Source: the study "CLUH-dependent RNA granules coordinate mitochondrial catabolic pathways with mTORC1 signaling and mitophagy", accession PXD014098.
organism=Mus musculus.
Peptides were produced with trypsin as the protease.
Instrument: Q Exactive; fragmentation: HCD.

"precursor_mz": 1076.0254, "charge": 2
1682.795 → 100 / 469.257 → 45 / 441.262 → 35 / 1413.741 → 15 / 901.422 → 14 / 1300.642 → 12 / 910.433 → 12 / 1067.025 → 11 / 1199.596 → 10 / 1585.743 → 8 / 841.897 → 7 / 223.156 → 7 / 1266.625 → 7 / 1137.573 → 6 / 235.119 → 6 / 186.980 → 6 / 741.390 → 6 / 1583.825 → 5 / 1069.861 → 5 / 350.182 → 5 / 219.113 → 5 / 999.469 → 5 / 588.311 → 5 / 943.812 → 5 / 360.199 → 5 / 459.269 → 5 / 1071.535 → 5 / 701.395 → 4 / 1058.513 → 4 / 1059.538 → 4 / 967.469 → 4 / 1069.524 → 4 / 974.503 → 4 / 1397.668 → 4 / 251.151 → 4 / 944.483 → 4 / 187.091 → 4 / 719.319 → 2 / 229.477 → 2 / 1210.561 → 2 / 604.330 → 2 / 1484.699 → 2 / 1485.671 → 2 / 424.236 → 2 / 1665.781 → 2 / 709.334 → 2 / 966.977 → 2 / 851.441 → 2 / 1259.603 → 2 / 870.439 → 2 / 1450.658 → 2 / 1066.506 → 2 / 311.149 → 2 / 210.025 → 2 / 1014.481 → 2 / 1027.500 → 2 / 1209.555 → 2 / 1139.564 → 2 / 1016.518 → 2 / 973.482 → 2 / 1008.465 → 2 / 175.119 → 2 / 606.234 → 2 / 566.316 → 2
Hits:
1. FALHPTSMEYC[Carbamidomethyl]IIEVNAR - 0.99
PTMs: carbamidomethylation on C11 | Molecular formula: C95H147N25O28S2 | Mass error: +3.4 ppm | Taxon: Mus musculus | Termini: one end was not made by the enzyme | Order taken from the database: F1-A2, C11-I12, N16-A17
Assigned peaks: 175.119 y1 +R; 360.199 y3 +NA; 459.269 y4 +V; 588.311 y5 +E; 701.395 y6 +I; 974.503 y8 +C[Carbamidomethyl]I; 1137.573 y9 +Y; 1266.625 y10 +E; 1397.668 y11 +M; 1484.699 y12 +S; 1585.743 y13 +T; 1682.795 y14 +P; 841.897 y14²⁺; 910.433 y15²⁺ +H; 966.977 y16²⁺ +L; 219.113 b2 +FA; 469.257 b4 +LH; 566.316 b5 +P; 1014.481 b9; 1450.658 b12 +YC[Carbamidomethyl]I; 441.262 y4-H2O; 1665.781 y14-NH3; 901.422 y15-H2O²⁺; 1067.025 precursor-H2O²⁺; 223.156 internal LH-CO; 235.119 internal HP; 251.151 internal LH